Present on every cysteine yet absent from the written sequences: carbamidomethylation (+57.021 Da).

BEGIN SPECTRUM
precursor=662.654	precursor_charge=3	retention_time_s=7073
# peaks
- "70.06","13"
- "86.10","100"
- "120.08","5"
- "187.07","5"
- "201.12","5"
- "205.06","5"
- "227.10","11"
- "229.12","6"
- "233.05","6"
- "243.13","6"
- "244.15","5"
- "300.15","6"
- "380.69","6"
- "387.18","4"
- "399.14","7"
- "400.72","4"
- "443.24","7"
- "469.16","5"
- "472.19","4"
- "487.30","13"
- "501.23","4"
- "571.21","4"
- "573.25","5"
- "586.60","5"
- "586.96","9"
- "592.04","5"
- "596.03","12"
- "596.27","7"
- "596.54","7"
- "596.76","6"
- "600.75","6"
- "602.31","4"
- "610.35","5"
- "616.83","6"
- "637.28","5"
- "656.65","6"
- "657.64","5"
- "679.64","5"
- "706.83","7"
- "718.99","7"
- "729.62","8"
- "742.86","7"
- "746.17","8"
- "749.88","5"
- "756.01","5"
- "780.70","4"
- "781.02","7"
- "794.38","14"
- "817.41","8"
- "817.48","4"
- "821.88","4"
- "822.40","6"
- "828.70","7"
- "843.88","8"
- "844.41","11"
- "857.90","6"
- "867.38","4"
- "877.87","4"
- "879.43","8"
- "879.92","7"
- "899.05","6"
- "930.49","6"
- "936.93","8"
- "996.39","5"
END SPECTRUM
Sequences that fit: unassigned

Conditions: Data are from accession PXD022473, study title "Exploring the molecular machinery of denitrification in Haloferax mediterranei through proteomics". The sample was sourced from Haloferax mediterranei ATCC 33500. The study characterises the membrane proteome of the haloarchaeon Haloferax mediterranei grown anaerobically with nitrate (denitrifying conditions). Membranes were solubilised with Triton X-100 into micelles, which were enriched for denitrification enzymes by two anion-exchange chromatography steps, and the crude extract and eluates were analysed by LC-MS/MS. Conditions of this sample: strain: R-4 (ATCC 33500); material: membrane fraction (detergent micelles); genotype: wild type; treatment: anaerobic with 50 mM nitrate (denitrifying); time: 6 days anaerobic incubation; medium: 20% salt water with 0.5% yeast extract; extract: Triton X-100 solubilised membrane proteins; method: reversed-phase peptide LC, positive ESI QTOF, Auto MS/MS. The protease here was trypsin. These are CID spectra.